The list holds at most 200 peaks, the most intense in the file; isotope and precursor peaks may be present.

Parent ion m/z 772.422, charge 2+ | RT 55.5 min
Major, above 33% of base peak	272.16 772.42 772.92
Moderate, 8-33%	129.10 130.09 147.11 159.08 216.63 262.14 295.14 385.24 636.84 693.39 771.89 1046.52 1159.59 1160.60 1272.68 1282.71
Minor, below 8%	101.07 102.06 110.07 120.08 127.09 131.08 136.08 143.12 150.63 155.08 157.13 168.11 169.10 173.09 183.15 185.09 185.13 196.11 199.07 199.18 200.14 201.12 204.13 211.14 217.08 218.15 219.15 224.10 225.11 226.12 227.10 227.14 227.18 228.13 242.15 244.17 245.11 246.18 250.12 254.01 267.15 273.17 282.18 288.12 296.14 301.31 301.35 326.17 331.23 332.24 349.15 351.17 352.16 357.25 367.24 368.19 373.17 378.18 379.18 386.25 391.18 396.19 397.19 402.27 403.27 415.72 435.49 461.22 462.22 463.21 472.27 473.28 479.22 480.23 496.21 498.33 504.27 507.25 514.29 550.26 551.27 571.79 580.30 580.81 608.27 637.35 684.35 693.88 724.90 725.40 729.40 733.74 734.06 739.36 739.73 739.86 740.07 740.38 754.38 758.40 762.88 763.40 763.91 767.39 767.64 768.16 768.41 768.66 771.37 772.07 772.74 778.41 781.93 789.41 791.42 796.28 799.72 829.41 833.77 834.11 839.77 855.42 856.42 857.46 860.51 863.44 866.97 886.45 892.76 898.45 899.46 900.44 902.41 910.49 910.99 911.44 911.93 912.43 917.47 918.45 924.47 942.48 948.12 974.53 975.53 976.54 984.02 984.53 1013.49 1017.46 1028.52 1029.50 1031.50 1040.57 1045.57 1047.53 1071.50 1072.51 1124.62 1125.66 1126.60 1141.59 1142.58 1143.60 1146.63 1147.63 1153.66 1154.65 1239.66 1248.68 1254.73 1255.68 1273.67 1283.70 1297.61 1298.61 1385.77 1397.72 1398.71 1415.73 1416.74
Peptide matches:
- SALIIEQRELEDK: 0.99
Cleavages seen: 10 of 12
Source protein: Protein Shroom2 (Shroom2, A2ALU4)
Location: 1448-1460
Organism: Mus musculus
Order not shown by the fragments: S1-A2, R8-E9
Peak labels:
101.07: Q immonium
102.06: E immonium
129.10: y1-H2O+
130.09: y1-NH3+
131.08: a2+
147.11: y1+
157.13: internal AL-CO
159.08: b2+
185.13: internal AL
199.18: internal LI-CO
227.18: internal LI
244.17: a3+
245.11: y2-NH3+
262.14: y2+
272.16: b3+
273.17: b3+ 13C
357.25: a4+
367.24: b4-H2O+
373.17: y3-H2O+
385.24: b4+
386.25: b4+ 13C
391.18: y3+
498.33: b5+
504.27: y4+
571.79: y9-NH3++
580.30: y9++
636.84: y10++
693.39: y11++
693.88: y11++ 13C
772.42: prec++
772.92: prec++ 13C
789.41: y6+
899.46: y7-H2O+
900.44: y7-NH3+
917.47: y7+
1040.57: b9+
1046.52: y8+
1125.66: a10+
1141.59: y9-H2O+
1142.58: y9-NH3+
1153.66: b10+
1159.59: y9+
1160.60: y9+ 13C
1272.68: y10+
1273.67: y10+ 13C
1282.71: b11+
1283.70: b11+ 13C
1385.77: y11+
1397.72: b12+
1398.71: b12+ 13C

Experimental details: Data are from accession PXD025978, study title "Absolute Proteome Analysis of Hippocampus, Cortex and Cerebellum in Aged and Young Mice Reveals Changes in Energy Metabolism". The sample is from Mus musculus. The sample: strain: C57BL/10J; extract: SDS lysate, MED FASP LysC and trypsin digest. Proteins were digested with trypsin. Instrument used: Q Exactive HF. Fragmentation used: HCD.